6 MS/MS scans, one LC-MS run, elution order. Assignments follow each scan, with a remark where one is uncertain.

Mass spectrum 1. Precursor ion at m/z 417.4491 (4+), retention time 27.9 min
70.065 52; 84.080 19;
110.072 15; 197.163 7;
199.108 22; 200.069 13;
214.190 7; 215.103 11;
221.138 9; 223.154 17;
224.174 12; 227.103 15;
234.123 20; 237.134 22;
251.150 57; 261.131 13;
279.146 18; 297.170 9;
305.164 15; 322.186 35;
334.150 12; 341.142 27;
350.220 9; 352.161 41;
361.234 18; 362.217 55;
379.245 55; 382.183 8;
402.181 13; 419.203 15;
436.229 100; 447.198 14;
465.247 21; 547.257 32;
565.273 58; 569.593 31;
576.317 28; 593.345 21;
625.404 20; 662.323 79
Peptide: HC(cam)DKLHVDPENFR, 80%
Precursor neutral mass: 1665.767 Da
Ion assignments:
322.186: y2
436.229: y3
565.273: y4
662.323: y5
305.164: y2-17
419.203: y3-17
547.257: y4-18
350.220: internal LHV
352.161: internal HVD
379.245: internal KLH
465.247: internal LHVD
70.065: imm P
84.080: imm K-17
110.072: imm H

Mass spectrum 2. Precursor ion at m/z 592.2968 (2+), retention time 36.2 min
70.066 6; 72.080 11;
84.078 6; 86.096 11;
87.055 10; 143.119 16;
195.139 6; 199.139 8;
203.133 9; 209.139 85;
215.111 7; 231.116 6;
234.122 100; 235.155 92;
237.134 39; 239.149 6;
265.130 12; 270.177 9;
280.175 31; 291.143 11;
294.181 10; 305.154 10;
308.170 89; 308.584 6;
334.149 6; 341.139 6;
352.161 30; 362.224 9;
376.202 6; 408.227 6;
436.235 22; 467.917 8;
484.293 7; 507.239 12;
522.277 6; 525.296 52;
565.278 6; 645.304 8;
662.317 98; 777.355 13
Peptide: (cam)-LHVDPENFR, 80%
Precursor neutral mass: 1182.579 Da
Ion assignments:
436.235: y3
565.278: y4
662.317: y5
777.355: y6
507.239: y8^2
308.170: b2
522.277: b4
645.304: y5-17
143.119: a1
280.175: a2
352.161: internal HVD
70.066: imm P
72.080: imm V
86.096: imm L/I
87.055: imm N

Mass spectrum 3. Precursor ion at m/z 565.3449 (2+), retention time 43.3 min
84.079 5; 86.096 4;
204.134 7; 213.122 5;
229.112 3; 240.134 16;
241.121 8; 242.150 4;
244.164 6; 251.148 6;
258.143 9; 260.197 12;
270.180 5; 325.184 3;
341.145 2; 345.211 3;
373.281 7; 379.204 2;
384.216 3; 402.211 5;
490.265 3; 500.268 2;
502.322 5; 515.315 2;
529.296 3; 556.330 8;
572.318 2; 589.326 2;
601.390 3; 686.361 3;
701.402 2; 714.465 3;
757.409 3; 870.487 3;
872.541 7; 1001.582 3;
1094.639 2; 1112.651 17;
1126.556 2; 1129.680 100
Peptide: KQ(deam)SALVELLK, 99%
Protein's organism: Felis catus | Precursor neutral mass: 1128.675 Da | Order not shown by the fragments: S3-A4, L9-K10
Ion assignments:
260.197: y2
373.281: y3
502.322: y4
601.390: y5
714.465: y6
872.541: y8
1001.582: y9
258.143: b2
529.296: b5
757.409: b7
379.204: b7^2
870.487: b8
240.134: b2-18
241.121: b2-17
556.330: precursor-18^2
1129.680: precursor
86.096: imm L/I

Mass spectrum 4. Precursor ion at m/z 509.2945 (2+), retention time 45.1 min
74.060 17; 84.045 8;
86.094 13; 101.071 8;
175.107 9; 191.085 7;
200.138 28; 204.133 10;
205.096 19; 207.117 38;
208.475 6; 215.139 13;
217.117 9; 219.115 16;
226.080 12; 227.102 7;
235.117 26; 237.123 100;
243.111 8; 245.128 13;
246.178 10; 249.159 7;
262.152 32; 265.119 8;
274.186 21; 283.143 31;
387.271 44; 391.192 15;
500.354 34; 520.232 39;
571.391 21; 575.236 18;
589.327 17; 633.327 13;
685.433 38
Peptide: GFQNALLVR, 50% / GFQNALIVR, 50%
Leucine and isoleucine cannot be told apart here.
Precursor neutral mass: 1016.574 Da
Ion assignments under the best match:
274.186: y2
387.271: y3
500.354: y4
571.391: y5
685.433: y6
205.096: b2
84.045: imm Q-17
101.071: imm Q

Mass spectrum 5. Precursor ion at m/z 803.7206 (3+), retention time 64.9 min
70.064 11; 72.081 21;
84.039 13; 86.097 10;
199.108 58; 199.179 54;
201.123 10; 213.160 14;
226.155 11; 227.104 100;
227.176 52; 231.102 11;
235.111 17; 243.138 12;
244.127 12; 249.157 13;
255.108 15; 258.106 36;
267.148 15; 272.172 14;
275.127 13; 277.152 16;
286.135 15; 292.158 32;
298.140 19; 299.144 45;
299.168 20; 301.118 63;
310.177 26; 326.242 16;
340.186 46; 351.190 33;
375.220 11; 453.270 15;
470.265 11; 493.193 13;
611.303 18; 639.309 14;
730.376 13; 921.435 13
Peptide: RH(cam)PYFYAPELLYYAEEYK, 20% / (cam)-RHPYFYAPELLYYAEEYK, 15%
The doubt is over which residue is modified.
Precursor neutral mass: 2408.140 Da
Ion assignments under the best match:
310.177: y2
639.309: y5
351.190: b2
611.303: b4
921.435: b6
70.064: imm P
86.097: imm L/I

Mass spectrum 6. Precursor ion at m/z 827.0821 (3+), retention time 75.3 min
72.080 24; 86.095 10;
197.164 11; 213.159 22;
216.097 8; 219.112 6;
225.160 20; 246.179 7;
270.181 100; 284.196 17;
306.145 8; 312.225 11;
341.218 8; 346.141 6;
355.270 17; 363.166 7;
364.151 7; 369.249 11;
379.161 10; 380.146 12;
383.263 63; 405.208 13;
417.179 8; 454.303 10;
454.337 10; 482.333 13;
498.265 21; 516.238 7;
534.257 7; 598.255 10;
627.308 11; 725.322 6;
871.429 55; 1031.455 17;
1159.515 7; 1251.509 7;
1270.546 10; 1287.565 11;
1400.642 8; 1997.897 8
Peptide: GLVLVAFSQ(deam)YLQQC(cam)PFEDHVK, 85%
Precursor neutral mass: 2478.224 Da | Order not shown by the fragments: G1-V3, A6-Y10, P15-F16, D18-H19, V20-K21
Ion assignments:
246.179: y2
498.265: y4
627.308: y5
871.429: y7
1031.455: y8
516.238: y8^2
1159.515: y9
1287.565: y10
1400.642: y11
1997.897: y16
270.181: b3
383.263: b4
482.333: b5
1270.546: y10-17
355.270: a4
454.337: a5
213.159: internal LV
219.112: internal AF
284.196: internal LVA
306.145: internal AFS
312.225: internal VLV
346.141: internal FSQ(deam)-18
364.151: internal FSQ(deam)
380.146: internal SQ(deam)Y
405.208: internal YLQ
534.257: internal Q(deam)YLQ
725.322: internal PFEDHV
72.080: imm V
86.095: imm L/I

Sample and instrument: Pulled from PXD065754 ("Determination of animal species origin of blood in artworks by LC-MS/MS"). The sample: extract: tryptic peptide digest. The digestion used trypsin. MS used: timsTOF HT.